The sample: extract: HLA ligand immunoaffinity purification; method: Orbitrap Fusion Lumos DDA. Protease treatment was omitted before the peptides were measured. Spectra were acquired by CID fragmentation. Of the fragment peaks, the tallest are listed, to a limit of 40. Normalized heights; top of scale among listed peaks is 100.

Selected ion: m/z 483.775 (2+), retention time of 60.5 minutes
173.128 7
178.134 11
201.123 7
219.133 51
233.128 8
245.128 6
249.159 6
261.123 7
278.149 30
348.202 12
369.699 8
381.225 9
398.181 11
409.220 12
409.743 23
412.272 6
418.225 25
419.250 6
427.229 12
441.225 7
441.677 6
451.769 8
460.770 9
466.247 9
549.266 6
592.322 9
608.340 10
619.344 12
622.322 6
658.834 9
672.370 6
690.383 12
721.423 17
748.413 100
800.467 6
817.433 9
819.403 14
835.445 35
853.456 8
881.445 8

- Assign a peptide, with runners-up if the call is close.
  1) IPHPFGVSL (very high)

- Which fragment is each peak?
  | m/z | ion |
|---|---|
| 201.123 | y2-H2O |
| 219.133 | y2 |
| 245.128 | int(PF) |
| 348.202 | b3 |
| 369.699 | y7-H2O²⁺ |
| 409.220 | b8-H2O²⁺ |
| 418.225 | b8²⁺ |
| 427.229 | y8²⁺ |
| 592.322 | b5 |
| 619.344 | y6 |
| 748.413 | b7 |
| 817.433 | b8-H2O |
| 835.445 | b8 |
| 853.456 | y8 |

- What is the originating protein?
  Low-density lipoprotein receptor-related protein 2 (LRP2, P98164), residues 601 to 609.

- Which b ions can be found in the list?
  b3, b5, b7 and b8.